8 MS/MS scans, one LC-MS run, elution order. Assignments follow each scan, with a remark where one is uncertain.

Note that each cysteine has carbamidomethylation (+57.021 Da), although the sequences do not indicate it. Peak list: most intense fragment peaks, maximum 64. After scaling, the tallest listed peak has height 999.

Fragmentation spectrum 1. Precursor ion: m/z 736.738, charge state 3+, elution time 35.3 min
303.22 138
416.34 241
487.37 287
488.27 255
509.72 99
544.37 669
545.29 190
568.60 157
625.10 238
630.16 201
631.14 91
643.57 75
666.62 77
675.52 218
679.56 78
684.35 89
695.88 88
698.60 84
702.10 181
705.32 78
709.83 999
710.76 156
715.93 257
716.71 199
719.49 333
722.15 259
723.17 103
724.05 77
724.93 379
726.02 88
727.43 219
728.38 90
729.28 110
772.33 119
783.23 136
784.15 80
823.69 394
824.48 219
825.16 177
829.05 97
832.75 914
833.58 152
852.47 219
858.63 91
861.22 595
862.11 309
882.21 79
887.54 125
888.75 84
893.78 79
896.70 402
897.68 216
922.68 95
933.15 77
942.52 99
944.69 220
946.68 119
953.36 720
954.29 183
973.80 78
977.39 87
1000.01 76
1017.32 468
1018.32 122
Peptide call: CHPSIIGISAVLTNTVGAIQR selected as M+1 0.99
Explained intensity: 49%
What each peak is:
303.22 138 y2
416.34 241 y3
487.37 287 y4
488.27 255 none
509.72 99 none
544.37 669 y5
545.29 190 y5 isotope
568.60 157 b11^2
625.10 238 b12^2
630.16 201 none
631.14 91 none
643.57 75 y6
666.62 77 b13-H2O^2
675.52 218 b13^2
679.56 78 none
684.35 89 none
695.88 88 none
698.60 84 none
702.10 181 none
705.32 78 none
709.83 999 none
710.76 156 none
715.93 257 none
716.71 199 none
719.49 333 none
722.15 259 y14^2
723.17 103 none
724.05 77 none
724.93 379 none
726.02 88 none
727.43 219 y7-NH3
728.38 90 y7-NH3 isotope
729.28 110 none
772.33 119 none
783.23 136 b15^2
784.15 80 none
823.69 394 b16-H2O^2
824.48 219 none
825.16 177 none
829.05 97 none
832.75 914 b16^2
833.58 152 none
852.47 219 none
858.63 91 y8
861.22 595 b17^2
862.11 309 none
882.21 79 none
887.54 125 none
888.75 84 none
893.78 79 none
896.70 402 b18^2
897.68 216 none
922.68 95 none
933.15 77 none
942.52 99 y9-NH3
944.69 220 none
946.68 119 none
953.36 720 b19^2
954.29 183 none
973.80 78 none
977.39 87 none
1000.01 76 none
1017.32 468 b20^2
1018.32 122 none

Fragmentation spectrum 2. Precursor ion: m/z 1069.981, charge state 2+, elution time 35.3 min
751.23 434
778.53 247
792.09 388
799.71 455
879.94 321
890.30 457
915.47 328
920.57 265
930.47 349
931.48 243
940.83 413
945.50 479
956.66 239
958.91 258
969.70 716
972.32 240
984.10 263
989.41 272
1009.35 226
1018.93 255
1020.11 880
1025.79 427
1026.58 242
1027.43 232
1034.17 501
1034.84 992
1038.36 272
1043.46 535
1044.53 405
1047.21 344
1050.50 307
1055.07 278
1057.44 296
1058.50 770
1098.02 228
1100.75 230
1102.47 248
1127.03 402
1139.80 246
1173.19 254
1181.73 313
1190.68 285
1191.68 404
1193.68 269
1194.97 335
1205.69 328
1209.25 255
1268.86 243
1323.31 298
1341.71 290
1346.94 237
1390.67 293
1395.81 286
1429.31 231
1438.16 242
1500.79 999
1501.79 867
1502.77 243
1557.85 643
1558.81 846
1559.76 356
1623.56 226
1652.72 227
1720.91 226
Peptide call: TVGCYGPPTFLFEDDTYR selected as M+1 0.99
Explained intensity: 25%
What each peak is:
751.23 434 y12^2
778.53 247 none
792.09 388 none
799.71 455 none
879.94 321 none
890.30 457 none
915.47 328 b9-H2O
920.57 265 none
930.47 349 none
931.48 243 none
940.83 413 none
945.50 479 y7
956.66 239 none
958.91 258 none
969.70 716 y16^2
972.32 240 none
984.10 263 none
989.41 272 none
1009.35 226 none
1018.93 255 none
1020.11 880 none
1025.79 427 none
1026.58 242 none
1027.43 232 none
1034.17 501 none
1034.84 992 none
1038.36 272 none
1043.46 535 none
1044.53 405 none
1047.21 344 none
1050.50 307 none
1055.07 278 none
1057.44 296 none
1058.50 770 y8
1098.02 228 none
1100.75 230 none
1102.47 248 none
1127.03 402 none
1139.80 246 none
1173.19 254 none
1181.73 313 none
1190.68 285 none
1191.68 404 none
1193.68 269 b11
1194.97 335 none
1205.69 328 y9
1209.25 255 none
1268.86 243 none
1323.31 298 none
1341.71 290 none
1346.94 237 none
1390.67 293 none
1395.81 286 none
1429.31 231 none
1438.16 242 none
1500.79 999 y12
1501.79 867 y12 isotope
1502.77 243 none
1557.85 643 y13
1558.81 846 none
1559.76 356 none
1623.56 226 none
1652.72 227 none
1720.91 226 y14

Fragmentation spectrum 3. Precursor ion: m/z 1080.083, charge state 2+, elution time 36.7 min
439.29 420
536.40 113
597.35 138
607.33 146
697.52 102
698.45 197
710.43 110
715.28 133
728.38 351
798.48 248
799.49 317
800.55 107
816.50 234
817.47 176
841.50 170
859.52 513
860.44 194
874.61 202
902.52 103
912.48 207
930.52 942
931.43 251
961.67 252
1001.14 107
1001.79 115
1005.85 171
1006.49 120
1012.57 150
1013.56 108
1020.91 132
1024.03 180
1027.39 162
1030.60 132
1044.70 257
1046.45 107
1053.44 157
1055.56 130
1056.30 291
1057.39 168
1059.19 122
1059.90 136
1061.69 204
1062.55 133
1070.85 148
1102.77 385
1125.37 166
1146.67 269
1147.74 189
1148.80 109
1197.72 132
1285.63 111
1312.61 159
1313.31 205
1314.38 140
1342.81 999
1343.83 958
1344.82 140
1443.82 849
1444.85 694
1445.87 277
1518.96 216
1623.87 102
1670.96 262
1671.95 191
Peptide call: GVMTVNITPVGQSGPLAEFIK selected as M+1 0.99
Explained intensity: 45%
What each peak is:
439.29 420 none
536.40 113 y4
597.35 138 none
607.33 146 y5
697.52 102 b7-H2O
698.45 197 b7-NH3
710.43 110 none
715.28 133 none
728.38 351 none
798.48 248 b8-H2O
799.49 317 b8-NH3
800.55 107 none
816.50 234 b8
817.47 176 none
841.50 170 none
859.52 513 none
860.44 194 none
874.61 202 y8
902.52 103 none
912.48 207 none
930.52 942 none
931.43 251 none
961.67 252 y9
1001.14 107 none
1001.79 115 y19^2
1005.85 171 none
1006.49 120 none
1012.57 150 b10
1013.56 108 b10 isotope
1020.91 132 none
1024.03 180 none
1027.39 162 none
1030.60 132 none
1044.70 257 none
1046.45 107 none
1053.44 157 none
1055.56 130 none
1056.30 291 none
1057.39 168 none
1059.19 122 none
1059.90 136 none
1061.69 204 none
1062.55 133 none
1070.85 148 prec-H2O^2
1102.77 385 none
1125.37 166 none
1146.67 269 y11
1147.74 189 y11 isotope
1148.80 109 none
1197.72 132 b12
1285.63 111 none
1312.61 159 none
1313.31 205 none
1314.38 140 none
1342.81 999 y13
1343.83 958 y13 isotope
1344.82 140 none
1443.82 849 y14
1444.85 694 y14 isotope
1445.87 277 none
1518.96 216 none
1623.87 102 none
1670.96 262 y16
1671.95 191 y16 isotope

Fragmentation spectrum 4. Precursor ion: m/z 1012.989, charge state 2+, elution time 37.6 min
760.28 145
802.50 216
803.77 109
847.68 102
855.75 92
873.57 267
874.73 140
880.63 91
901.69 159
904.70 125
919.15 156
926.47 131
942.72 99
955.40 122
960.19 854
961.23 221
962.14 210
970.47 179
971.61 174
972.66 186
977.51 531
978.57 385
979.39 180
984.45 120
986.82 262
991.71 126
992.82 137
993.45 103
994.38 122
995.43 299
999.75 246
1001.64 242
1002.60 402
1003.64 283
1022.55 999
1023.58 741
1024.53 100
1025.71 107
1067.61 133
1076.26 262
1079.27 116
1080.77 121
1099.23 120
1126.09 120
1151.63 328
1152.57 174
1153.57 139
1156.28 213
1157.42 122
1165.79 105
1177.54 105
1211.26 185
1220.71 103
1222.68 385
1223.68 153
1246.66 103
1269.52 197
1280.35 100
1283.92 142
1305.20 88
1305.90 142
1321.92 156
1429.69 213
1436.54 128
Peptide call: VLFDLDVAEPGFMDSVNR selected as M+1 0.30
What each peak is:
760.28 145 none
802.50 216 b7
803.77 109 none
847.68 102 none
855.75 92 none
873.57 267 b8
874.73 140 b8 isotope
880.63 91 none
901.69 159 none
904.70 125 none
919.15 156 none
926.47 131 none
942.72 99 none
955.40 122 none
960.19 854 none
961.23 221 none
962.14 210 none
970.47 179 none
971.61 174 none
972.66 186 none
977.51 531 none
978.57 385 none
979.39 180 none
984.45 120 none
986.82 262 none
991.71 126 none
992.82 137 none
993.45 103 none
994.38 122 none
995.43 299 none
999.75 246 none
1001.64 242 none
1002.60 402 b9
1003.64 283 none
1022.55 999 y9
1023.58 741 y9 isotope
1024.53 100 none
1025.71 107 none
1067.61 133 none
1076.26 262 none
1079.27 116 none
1080.77 121 none
1099.23 120 none
1126.09 120 none
1151.63 328 y10
1152.57 174 y10 isotope
1153.57 139 none
1156.28 213 none
1157.42 122 none
1165.79 105 none
1177.54 105 none
1211.26 185 none
1220.71 103 none
1222.68 385 y11
1223.68 153 y11 isotope
1246.66 103 none
1269.52 197 none
1280.35 100 none
1283.92 142 none
1305.20 88 none
1305.90 142 none
1321.92 156 none
1429.69 213 none
1436.54 128 none

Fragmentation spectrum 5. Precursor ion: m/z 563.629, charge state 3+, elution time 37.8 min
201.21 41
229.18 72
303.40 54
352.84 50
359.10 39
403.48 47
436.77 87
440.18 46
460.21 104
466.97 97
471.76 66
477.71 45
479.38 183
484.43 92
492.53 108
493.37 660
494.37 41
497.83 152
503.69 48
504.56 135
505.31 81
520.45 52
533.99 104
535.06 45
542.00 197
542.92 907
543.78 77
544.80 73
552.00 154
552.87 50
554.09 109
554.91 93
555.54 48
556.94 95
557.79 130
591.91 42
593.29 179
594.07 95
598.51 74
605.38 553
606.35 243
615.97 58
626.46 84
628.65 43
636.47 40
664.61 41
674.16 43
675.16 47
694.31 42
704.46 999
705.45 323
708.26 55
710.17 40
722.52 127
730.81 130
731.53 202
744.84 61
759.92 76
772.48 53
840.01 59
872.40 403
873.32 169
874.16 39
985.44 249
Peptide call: N(deam)LLDDGQDIVTPLFK 0.90
Explained intensity: 62%
What each peak is:
201.21 41 a2
229.18 72 b2
303.40 54 none
352.84 50 y6^2
359.10 39 none
403.48 47 none
436.77 87 b8^2
440.18 46 b4-NH3
460.21 104 none
466.97 97 y8^2
471.76 66 none
477.71 45 none
479.38 183 none
484.43 92 b9-H2O^2
492.53 108 none
493.37 660 b9^2
494.37 41 none
497.83 152 none
503.69 48 none
504.56 135 none
505.31 81 none
520.45 52 none
533.99 104 b10-H2O^2
535.06 45 none
542.00 197 none
542.92 907 b10^2
543.78 77 none
544.80 73 none
552.00 154 none
552.87 50 none
554.09 109 none
554.91 93 none
555.54 48 none
556.94 95 none
557.79 130 prec-H2O^3
591.91 42 none
593.29 179 b11^2
594.07 95 none
598.51 74 none
605.38 553 y5
606.35 243 y5 isotope
615.97 58 none
626.46 84 none
628.65 43 none
636.47 40 none
664.61 41 none
674.16 43 none
675.16 47 none
694.31 42 none
704.46 999 y6
705.45 323 y6 isotope
708.26 55 none
710.17 40 none
722.52 127 none
730.81 130 y13^2
731.53 202 none
744.84 61 none
759.92 76 none
772.48 53 none
840.01 59 none
872.40 403 b8
873.32 169 b8 isotope
874.16 39 none
985.44 249 b9

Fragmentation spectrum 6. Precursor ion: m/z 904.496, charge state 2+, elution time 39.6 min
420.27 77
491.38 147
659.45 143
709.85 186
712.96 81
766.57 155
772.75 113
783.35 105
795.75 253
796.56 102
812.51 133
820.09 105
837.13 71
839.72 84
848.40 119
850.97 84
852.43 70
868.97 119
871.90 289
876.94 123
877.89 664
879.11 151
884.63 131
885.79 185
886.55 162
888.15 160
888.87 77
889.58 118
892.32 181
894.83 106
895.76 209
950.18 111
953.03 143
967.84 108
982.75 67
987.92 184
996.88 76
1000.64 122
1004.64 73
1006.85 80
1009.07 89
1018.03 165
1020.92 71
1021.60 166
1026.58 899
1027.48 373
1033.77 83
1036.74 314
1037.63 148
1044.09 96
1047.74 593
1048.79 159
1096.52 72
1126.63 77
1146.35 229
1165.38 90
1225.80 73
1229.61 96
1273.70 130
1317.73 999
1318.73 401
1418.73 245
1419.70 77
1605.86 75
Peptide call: YIITPAIFNILEN(deam)TGK 0.95
Explained intensity: 29%
What each peak is:
420.27 77 y4
491.38 147 b4
659.45 143 b6
709.85 186 y13^2
712.96 81 none
766.57 155 y14^2
772.75 113 none
783.35 105 none
795.75 253 none
796.56 102 none
812.51 133 none
820.09 105 none
837.13 71 none
839.72 84 none
848.40 119 none
850.97 84 none
852.43 70 none
868.97 119 none
871.90 289 none
876.94 123 none
877.89 664 none
879.11 151 none
884.63 131 none
885.79 185 none
886.55 162 none
888.15 160 none
888.87 77 none
889.58 118 y8
892.32 181 none
894.83 106 none
895.76 209 prec-H2O^2
950.18 111 none
953.03 143 none
967.84 108 none
982.75 67 none
987.92 184 none
996.88 76 none
1000.64 122 none
1004.64 73 none
1006.85 80 none
1009.07 89 none
1018.03 165 none
1020.92 71 none
1021.60 166 none
1026.58 899 none
1027.48 373 none
1033.77 83 b9
1036.74 314 y9
1037.63 148 y9 isotope
1044.09 96 none
1047.74 593 none
1048.79 159 none
1096.52 72 none
1126.63 77 none
1146.35 229 none
1165.38 90 none
1225.80 73 none
1229.61 96 none
1273.70 130 none
1317.73 999 y12
1318.73 401 y12 isotope
1418.73 245 y13
1419.70 77 y13 isotope
1605.86 75 none

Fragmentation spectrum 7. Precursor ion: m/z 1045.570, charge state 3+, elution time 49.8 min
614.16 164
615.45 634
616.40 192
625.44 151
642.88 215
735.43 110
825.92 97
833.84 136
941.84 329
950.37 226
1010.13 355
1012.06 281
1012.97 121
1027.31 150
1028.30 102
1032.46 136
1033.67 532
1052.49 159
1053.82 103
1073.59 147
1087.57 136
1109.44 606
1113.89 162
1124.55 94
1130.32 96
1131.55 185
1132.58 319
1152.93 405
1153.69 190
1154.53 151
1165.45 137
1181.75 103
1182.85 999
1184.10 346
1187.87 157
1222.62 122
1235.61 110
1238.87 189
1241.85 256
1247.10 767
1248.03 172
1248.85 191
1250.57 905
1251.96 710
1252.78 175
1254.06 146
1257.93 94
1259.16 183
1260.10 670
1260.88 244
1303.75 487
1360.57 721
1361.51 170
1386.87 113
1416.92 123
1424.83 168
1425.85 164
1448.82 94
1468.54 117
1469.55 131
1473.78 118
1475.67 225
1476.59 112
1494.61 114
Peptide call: TPSENLQFLTFLVAVIEAVDRYPELLR selected as M+1 0.90
Explained intensity: 26%
What each peak is:
614.16 164 none
615.45 634 none
616.40 192 none
625.44 151 none
642.88 215 none
735.43 110 none
825.92 97 none
833.84 136 none
941.84 329 none
950.37 226 y24^3
1010.13 355 none
1012.06 281 none
1012.97 121 none
1027.31 150 none
1028.30 102 none
1032.46 136 none
1033.67 532 none
1052.49 159 y18^2
1053.82 103 none
1073.59 147 none
1087.57 136 none
1109.44 606 y19^2
1113.89 162 none
1124.55 94 none
1130.32 96 none
1131.55 185 b10
1132.58 319 none
1152.93 405 none
1153.69 190 none
1154.53 151 none
1165.45 137 none
1181.75 103 none
1182.85 999 y20^2
1184.10 346 none
1187.87 157 none
1222.62 122 none
1235.61 110 none
1238.87 189 none
1241.85 256 none
1247.10 767 y21^2
1248.03 172 none
1248.85 191 none
1250.57 905 none
1251.96 710 none
1252.78 175 none
1254.06 146 b22^2
1257.93 94 none
1259.16 183 none
1260.10 670 none
1260.88 244 none
1303.75 487 none
1360.57 721 y11 or y23^2
1361.51 170 none
1386.87 113 none
1416.92 123 none
1424.83 168 y24^2
1425.85 164 none
1448.82 94 none
1468.54 117 y25^2
1469.55 131 none
1473.78 118 y12
1475.67 225 none
1476.59 112 none
1494.61 114 none

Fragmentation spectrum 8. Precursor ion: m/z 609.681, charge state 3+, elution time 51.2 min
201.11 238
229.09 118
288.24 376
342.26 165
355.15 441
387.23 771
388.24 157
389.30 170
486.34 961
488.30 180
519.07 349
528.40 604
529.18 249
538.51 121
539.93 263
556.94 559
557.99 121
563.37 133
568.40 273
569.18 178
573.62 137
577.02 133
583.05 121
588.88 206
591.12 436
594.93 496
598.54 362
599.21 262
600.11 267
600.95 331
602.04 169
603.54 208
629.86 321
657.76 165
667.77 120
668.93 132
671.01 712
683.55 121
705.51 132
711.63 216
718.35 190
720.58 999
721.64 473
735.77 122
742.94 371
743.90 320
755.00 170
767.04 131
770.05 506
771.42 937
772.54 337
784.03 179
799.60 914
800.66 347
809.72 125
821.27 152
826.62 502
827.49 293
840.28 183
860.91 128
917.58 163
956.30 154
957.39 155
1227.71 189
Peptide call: DLLGSIEDLVGDLVVLR selected as M+1 0.99
Explained intensity: 51%
What each peak is:
201.11 238 a2
229.09 118 b2
288.24 376 y2
342.26 165 b3
355.15 441 none
387.23 771 y3
388.24 157 y3 isotope
389.30 170 none
486.34 961 y4
488.30 180 none
519.07 349 none
528.40 604 b10^2
529.18 249 none
538.51 121 none
539.93 263 none
556.94 559 b11^2
557.99 121 none
563.37 133 none
568.40 273 none
569.18 178 none
573.62 137 none
577.02 133 none
583.05 121 none
588.88 206 none
591.12 436 none
594.93 496 none
598.54 362 none
599.21 262 b6
600.11 267 none
600.95 331 none
602.04 169 none
603.54 208 prec-H2O^3
629.86 321 none
657.76 165 none
667.77 120 none
668.93 132 none
671.01 712 y12^2 or b13^2
683.55 121 none
705.51 132 y13-H2O^2
711.63 216 none
718.35 190 none
720.58 999 b14^2
721.64 473 none
735.77 122 none
742.94 371 y14^2
743.90 320 none
755.00 170 none
767.04 131 none
770.05 506 b15^2
771.42 937 y7
772.54 337 y7 isotope
784.03 179 none
799.60 914 y15^2
800.66 347 none
809.72 125 none
821.27 152 none
826.62 502 b16^2
827.49 293 none
840.28 183 none
860.91 128 none
917.58 163 none
956.30 154 none
957.39 155 none
1227.71 189 y11

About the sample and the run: Sampled organism(s): Eubacterium limosum. Sample details: strain: ATCC 8486; material: cells; medium: defined medium with 50 mM proline betaine; treatment: growth substrate proline betaine. Enzymatic digestion was performed using trypsin. MS/MS acquired on Orbitrap Fusion. Fragment tolerance: 0.5 m/z.